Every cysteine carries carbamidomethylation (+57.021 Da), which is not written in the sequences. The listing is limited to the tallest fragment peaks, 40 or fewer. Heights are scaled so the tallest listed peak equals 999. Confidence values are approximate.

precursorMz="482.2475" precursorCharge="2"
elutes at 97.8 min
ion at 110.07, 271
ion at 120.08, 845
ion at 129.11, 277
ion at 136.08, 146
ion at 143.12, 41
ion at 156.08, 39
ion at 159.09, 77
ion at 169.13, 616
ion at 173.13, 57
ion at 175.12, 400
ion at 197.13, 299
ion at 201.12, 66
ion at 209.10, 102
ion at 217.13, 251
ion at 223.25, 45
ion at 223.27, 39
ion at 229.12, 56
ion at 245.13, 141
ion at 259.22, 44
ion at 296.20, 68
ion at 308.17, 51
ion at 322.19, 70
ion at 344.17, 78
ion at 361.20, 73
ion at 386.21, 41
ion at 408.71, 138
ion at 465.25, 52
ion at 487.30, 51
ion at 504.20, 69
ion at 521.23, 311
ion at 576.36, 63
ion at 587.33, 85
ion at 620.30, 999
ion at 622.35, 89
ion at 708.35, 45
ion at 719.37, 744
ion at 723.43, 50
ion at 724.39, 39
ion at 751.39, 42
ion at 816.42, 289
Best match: FPVVCWR (secure)
Modifications: only the fixed ones; Formula: C46H66N12O9S; Precursor error: +0.8 ppm; Explained intensity: 74%; Backbone bonds with an ion: 6 of 6; Protein match: Myotubularin-related protein 5 (SBF1, O95248); Organism: Homo sapiens; Observed mass: 962.480 Da; Residues the ladder does not order: none
Identified fragments: immonium F at 120.08, immonium W at 159.09, internal PV-CO at 169.13, y1+ at 175.12, internal PV at 197.13, a2+ at 217.13, b2+ at 245.13, internal PVV at 296.20, y2-NH3+ at 344.17, y2+ at 361.20, y6++ at 408.71, y3-NH3+ at 504.20, y3+ at 521.23, y4+ at 620.30, y5+ at 719.37, y6+ at 816.42

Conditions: Sample from Homo sapiens. Experimental condition: material: brain tissue, entorhinal cortex; clinical group: Alzheimer's disease (Braak stage III-IV); extract: NAS-d3 chemical acetylation, unenriched peptides (global proteome and acetylome). Digestion was done with trypsin. MS2 spectra: HCD, acquired on Q Exactive HF.